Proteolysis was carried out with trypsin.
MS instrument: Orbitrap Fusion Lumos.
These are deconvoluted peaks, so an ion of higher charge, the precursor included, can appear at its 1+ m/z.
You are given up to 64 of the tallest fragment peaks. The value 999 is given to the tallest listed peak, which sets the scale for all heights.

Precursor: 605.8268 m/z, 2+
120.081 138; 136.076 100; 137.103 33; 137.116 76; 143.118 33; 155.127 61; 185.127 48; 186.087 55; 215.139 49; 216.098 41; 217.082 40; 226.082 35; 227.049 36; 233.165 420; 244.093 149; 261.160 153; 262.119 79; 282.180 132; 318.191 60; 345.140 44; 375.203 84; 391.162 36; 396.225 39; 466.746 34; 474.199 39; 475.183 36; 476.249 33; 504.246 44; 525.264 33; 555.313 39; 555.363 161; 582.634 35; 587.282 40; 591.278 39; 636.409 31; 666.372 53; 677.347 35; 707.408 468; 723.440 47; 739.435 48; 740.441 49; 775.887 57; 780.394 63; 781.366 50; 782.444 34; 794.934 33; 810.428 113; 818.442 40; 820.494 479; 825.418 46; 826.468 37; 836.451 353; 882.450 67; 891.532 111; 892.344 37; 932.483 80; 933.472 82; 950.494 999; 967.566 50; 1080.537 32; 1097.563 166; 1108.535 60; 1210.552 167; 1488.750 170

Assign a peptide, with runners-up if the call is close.
IFNETPINPR(+10)
Assignment confidence: 99%
Other candidates: -

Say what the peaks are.
120.081 is imm(F), 185.127 is y1, 216.098 is int NE-28, 226.082 is int NE-18, 233.165 is a2, 244.093 is int NE, 261.160 is b2, 262.119 is int FN, 282.180 is y2, 345.140 is int NET, 375.203 is b3, 391.162 is int FNE, 396.225 is y3, 466.746 is y8-18^2+, 476.249 is a4, 504.246 is b4, 587.282 is b5-18, 707.408 is y6, 818.442 is y7-18, 836.451 is y7, 932.483 is y8-18, 933.472 is y8-17, 950.494 is y8, 1080.537 is y9-17, 1097.563 is y9

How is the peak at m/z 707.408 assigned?
m/z 707.408 represents y6, namely the last 6 residues (TPINPR), charge 1+.

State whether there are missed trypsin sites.
None were missed.